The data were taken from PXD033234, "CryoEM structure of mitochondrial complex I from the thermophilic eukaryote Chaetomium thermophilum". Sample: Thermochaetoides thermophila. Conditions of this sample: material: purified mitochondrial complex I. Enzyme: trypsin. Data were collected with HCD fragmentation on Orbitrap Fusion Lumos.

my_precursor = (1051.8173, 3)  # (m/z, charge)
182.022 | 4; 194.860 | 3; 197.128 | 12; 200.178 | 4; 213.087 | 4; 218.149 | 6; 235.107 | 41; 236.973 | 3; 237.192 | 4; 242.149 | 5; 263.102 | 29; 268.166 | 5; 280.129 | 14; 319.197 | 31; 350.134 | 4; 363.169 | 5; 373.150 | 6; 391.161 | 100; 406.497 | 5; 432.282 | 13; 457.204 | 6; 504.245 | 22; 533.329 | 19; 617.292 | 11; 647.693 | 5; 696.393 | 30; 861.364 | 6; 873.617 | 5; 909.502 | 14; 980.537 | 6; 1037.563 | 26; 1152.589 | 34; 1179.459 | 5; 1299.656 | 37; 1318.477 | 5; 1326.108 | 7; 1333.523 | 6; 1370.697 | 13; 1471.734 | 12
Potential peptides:
#1 DFQIPVASFDEDC(cam)GTTAFDGANVYTITAK 0.99
Modifications: carbamidomethylation on C13
Precursor mass error: +0.5 ppm
Share of listed intensity explained: 85%
Backbone bonds with an ion: 15 of 28
Protein match: homogentisate 1,2-dioxygenase (CTHT_0044520, G0S946)
Location: 240-268
Measured neutral mass: 3152.430 Da
Order not shown by the fragments: D1-F2, P5-T15, N22-V23, A28-K29
Peak assignments: y2 (218.149), y3 (319.197), y4 (432.282), y5 (533.329), y6 (696.393), y8 (909.502), y9 (980.537), y10 (1037.563), y11 (1152.589), y12 (1299.656), y13 (1370.697), y14 (1471.734), b2 (263.102), b3 (391.161), b4 (504.245), b3-H2O (373.150), a2 (235.107), a3 (363.169), internal PV (197.128), internal QI (242.149), internal PVA (268.166), internal SFD (350.134), internal PVASFD (617.292)